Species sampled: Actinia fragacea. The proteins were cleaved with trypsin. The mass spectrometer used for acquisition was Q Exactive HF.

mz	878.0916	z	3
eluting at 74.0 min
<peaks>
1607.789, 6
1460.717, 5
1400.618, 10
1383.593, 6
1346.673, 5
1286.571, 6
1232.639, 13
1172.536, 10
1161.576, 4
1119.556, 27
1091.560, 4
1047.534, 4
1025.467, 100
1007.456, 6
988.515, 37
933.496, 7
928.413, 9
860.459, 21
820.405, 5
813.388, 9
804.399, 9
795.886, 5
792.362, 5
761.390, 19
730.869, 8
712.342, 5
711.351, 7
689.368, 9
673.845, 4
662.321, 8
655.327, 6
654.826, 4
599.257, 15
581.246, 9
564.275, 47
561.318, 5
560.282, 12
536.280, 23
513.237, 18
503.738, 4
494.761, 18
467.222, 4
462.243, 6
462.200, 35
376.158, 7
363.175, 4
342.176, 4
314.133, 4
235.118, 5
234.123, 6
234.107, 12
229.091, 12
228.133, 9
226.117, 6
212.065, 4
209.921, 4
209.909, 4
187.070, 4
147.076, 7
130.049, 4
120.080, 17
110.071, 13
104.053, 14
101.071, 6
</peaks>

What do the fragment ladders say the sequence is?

The precursor at m/z 878.0916 with charge 3+ has a neutral mass of 2631.253 Da.

y ions in order from the C-terminus, measured from water plus a proton (19.018):
y1 147.076: +128.058 = Q
y2 234.107: +87.031 = S
y4 462.200: +228.093 = perhaps D + L/I, or E + V, or M + P, or N + N (order unknown)
y5 599.257: +137.057 = H
y6 712.342: +113.085 = L/I
y7 813.388: +101.046 = T
y8 928.413: +115.025 = D
y9 1025.467: +97.054 = P
y10 1172.536: +147.069 = F
y11 1286.571: +114.035 = N
y12 1400.618: +114.047 = N
Whole peptide (MH+) minus the last y ion: 1231.64 = residues not identified by this step

b series read N-terminus first; origin at a proton (1.007):
b ion 187.070: +186.063 = perhaps W, or A + D, or E + G (order unknown)
b ion 662.321: +475.251 = residues not identified by this step
b ion 761.390: +99.069 = V
b ion 860.459: +99.069 = V
b ion 988.515: +128.056 = Q
b ion 1119.556: +131.041 = M
b ion 1232.639: +113.083 = L/I
b ion 1346.673: +114.034 = N
b ion 1460.717: +114.044 = N
b ion 1607.789: +147.072 = F

These singly charged ions give only part of the sequence: [186.063 Da][475.251 Da]VVQMLNNFPDTLH[228.093 Da]SQ. I and L are not distinguished.

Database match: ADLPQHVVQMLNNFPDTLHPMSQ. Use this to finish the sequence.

The gap of 186.063 is AD, calculated 186.064.
The gap of 475.251 is LPQH, calculated 475.254.
The gap of 228.093 is PM, calculated 228.093.
Its calculated mass is 2631.257 Da, and the precursor gives 2631.253.

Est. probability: 99%
Fragment ions: 101.071 = Imm-Q, 104.053 = Imm-M, 110.071 = Imm-H, 120.080 = Imm-F, 130.049 = y_1-NH3, 147.076 = y_1, 187.070 = b_2, 226.117 = int. PQ, 228.133 = int. VQ, 229.091 = int. NN, 234.107 = y_2, 235.118 = int. HP, 314.133 = int. PDT, 342.176 = int. LNN, 363.175 = int. PQH, 376.158 = int. NNF, 462.200 = y_4, 462.243 = int. PQHV, 467.222 = int. DTLH, 494.761 = b_9++, 513.237 = y_9++, 560.282 = b_10++, 564.275 = int. PDTLH, 581.246 = y_5-H2O, 599.257 = y_5, 662.321 = b_6, 673.845 = b_12++, 689.368 = int. PQHVVQ, 712.342 = y_6, 730.869 = b_13++, 761.390 = b_7, 795.886 = b_14-NH3++, 804.399 = b_14++, 813.388 = y_7, 860.459 = b_8, 928.413 = y_8, 988.515 = b_9, 1007.456 = y_9-H2O, 1025.467 = y_9, 1091.560 = a_10, 1119.556 = b_10, 1172.536 = y_10, 1232.639 = b_11, 1286.571 = y_11, 1346.673 = b_12, 1383.593 = y_12-NH3, 1400.618 = y_12, 1460.717 = b_13, 1607.789 = b_14